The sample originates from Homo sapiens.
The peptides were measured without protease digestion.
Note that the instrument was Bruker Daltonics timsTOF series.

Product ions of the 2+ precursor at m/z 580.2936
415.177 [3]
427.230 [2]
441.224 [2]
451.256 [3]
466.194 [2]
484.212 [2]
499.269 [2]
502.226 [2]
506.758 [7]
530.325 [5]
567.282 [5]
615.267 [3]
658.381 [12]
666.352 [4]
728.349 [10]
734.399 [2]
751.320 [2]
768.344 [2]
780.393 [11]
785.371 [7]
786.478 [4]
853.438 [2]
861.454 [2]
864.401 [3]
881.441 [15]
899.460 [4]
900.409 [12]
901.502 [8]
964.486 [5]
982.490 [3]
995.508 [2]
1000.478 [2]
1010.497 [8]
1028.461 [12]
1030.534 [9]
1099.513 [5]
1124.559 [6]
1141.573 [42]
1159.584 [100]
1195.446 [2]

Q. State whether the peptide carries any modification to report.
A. No modification to report.

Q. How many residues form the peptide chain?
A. The peptide has 9 residues.

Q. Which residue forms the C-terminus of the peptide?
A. L/I (leucine or isoleucine).

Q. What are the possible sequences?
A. EEDKQRIEL (secure, 99%)

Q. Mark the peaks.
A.
mz,ion
530.325,y4
658.381,y5
786.478,y6
901.502,y7
451.256,y7++
1030.534,y8
899.460,b7
768.344,b6-H2O
881.441,b7-H2O
441.224,b7-H2O++
1010.497,b8-H2O
1159.584,parent

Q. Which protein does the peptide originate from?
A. Ribosomal RNA-processing protein 7 homolog A (RRP7A, Q9Y3A4), residues 262 to 270 (other genes whose proteins hold it: 1).